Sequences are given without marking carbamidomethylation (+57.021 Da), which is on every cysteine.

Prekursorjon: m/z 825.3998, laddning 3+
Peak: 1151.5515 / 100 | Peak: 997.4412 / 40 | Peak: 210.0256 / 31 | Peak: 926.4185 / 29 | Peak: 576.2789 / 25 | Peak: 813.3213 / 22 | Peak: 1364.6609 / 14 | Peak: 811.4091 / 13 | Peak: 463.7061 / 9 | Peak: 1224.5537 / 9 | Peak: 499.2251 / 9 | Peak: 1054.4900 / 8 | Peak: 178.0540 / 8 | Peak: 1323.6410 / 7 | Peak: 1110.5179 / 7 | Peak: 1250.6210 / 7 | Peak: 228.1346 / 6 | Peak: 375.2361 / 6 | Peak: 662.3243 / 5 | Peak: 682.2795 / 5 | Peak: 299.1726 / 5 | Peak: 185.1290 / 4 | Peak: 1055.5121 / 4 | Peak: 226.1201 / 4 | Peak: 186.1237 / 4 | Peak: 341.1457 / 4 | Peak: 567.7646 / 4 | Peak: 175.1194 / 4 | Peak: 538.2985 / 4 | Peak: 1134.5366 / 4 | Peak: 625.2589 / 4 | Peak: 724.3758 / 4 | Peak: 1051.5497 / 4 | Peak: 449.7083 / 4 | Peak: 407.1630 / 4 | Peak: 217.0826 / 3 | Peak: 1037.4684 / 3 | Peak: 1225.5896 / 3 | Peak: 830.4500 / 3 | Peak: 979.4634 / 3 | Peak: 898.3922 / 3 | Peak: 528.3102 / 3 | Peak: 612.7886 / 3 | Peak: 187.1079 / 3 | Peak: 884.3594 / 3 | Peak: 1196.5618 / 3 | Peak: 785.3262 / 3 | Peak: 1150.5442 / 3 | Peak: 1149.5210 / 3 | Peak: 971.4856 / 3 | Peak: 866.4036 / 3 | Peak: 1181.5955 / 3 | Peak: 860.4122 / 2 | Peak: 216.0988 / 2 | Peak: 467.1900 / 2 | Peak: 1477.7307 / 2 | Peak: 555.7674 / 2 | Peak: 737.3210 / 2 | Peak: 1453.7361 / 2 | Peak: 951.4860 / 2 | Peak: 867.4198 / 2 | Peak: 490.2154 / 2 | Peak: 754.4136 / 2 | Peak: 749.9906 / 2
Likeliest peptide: VDHDSAGMLAINVPQDSWYSLR
Confidence: very strong
Modifications: none; Theoretical neutral mass: 2473.1696 Da; Share of listed intensity explained: 70%; Order taken from the database: V1-D4, S5-A6, Q15-D16, S20-L21
Ion assignments:
175.1194,y_1
185.1290,internal LA
187.1079,a_2
216.0988,internal SAG
226.1201,internal PQ
228.1346,internal IN
299.1726,internal AIN
341.1457,internal PQD
375.2361,y_3
407.1630,b_8²⁺
463.7061,b_9²⁺
467.1900,b_4
490.2154,b_10-H2O²⁺
499.2251,b_10²⁺
538.2985,y_4
555.7674,b_11²⁺
567.7646,y_9-NH3²⁺
576.2789,y_9²⁺
612.7886,b_12²⁺
625.2589,b_6
662.3243,b_13²⁺
682.2795,b_7
724.3758,y_5
785.3262,a_8
811.4091,y_6
813.3213,b_8
997.4412,b_10
1037.4684,y_8-NH3
1054.4900,y_8
1110.5179,b_11
1150.5442,b_21²⁺
1151.5515,y_9
1250.6210,y_10
1323.6410,b_13
1364.6609,y_11

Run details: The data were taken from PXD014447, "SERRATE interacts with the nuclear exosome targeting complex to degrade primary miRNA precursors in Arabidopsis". Taxonomy: Arabidopsis thaliana. The enzyme used for digestion was trypsin. Measured on Q Exactive.